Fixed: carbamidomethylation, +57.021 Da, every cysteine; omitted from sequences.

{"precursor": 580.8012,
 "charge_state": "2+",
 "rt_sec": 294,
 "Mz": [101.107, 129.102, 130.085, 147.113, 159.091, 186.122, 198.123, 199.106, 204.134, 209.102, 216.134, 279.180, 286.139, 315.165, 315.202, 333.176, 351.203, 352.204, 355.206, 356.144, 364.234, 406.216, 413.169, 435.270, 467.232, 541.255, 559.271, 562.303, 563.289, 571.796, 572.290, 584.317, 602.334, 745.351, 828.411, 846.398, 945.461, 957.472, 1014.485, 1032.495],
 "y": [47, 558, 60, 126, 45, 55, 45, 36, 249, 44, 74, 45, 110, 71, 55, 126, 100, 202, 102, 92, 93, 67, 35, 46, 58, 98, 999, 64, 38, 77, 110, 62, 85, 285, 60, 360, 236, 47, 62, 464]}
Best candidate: KSVTWPEEGK, near certain, 99%
Modifications: none
Molecular formula: C52H81N13O17
Mass error: +0.4 ppm
Matched intensity: 82%
Bonds covered: 8 of 9
Peaks accounted for: y(5) = 559.271, y(1)-H2O = 129.102, y(9) = 1032.495, y(7) = 846.398, y(6) = 745.351, y(2) = 204.134, y(8) = 945.461, y(3) = 333.176, y(1) = 147.113, precursor-NH3++ = 572.290, y(5)-H2O = 541.255, PEE internal = 356.144, b(5) = 602.334, precursor-H2O++ = 571.796, b(2) = 216.134, y(3)-H2O = 315.165, b(5)-H2O = 584.317, b(9) = 1014.485, y(1)-NH3 = 130.085, y(2)-H2O = 186.122, b(3) = 315.202, a(1) = 101.107, b(8) = 957.472, imm W = 159.091, b(2)-H2O = 198.123, b(2)-NH3 = 199.106, PEEG internal = 413.169

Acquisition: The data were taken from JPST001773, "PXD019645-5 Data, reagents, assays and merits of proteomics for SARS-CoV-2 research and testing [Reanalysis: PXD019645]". The proteins had been digested by trypsin. Run on Orbitrap Fusion Lumos.